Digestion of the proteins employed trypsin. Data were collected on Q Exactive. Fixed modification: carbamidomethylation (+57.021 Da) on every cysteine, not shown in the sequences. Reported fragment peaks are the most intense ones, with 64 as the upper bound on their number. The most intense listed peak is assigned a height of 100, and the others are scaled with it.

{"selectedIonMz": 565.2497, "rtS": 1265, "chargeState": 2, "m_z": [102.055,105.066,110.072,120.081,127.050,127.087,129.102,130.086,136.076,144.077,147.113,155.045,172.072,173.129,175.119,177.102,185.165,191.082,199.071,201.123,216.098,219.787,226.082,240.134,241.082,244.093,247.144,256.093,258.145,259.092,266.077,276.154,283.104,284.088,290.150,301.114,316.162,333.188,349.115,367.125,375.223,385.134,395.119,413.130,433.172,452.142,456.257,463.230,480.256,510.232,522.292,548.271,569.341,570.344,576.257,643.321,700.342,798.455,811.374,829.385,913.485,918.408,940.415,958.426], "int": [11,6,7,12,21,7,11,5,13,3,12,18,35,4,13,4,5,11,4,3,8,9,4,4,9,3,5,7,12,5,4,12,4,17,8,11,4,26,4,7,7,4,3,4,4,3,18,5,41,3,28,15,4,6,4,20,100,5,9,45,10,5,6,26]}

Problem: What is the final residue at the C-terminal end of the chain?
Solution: Arginine (R)

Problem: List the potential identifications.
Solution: GNEEGYFGTR [99%]

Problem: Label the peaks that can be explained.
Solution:
| m/z | ion |
|---|---|
| 175.119 | y1 |
| 333.188 | y3 |
| 480.256 | y4 |
| 643.321 | y5 |
| 700.342 | y6 |
| 829.385 | y7 |
| 958.426 | y8 |
| 172.072 | b2 |
| 301.114 | b3 |
| 316.162 | y3-NH3 |
| 463.230 | y4-NH3 |
| 811.374 | y7-H2O |
| 940.415 | y8-H2O |
| 155.045 | b2-NH3 |
| 283.104 | b3-H2O |
| 284.088 | b3-NH3 |
| 413.130 | b4-NH3 |
| 144.077 | a2 |
| 216.098 | int(NE-CO) |
| 226.082 | int(NE-H2O) |
| 241.082 | int(EE-H2O) |
| 244.093 | int(NE) |
| 259.092 | int(EE) |
| 102.055 | immonium E |
| 120.081 | immonium F |
| 136.076 | immonium Y |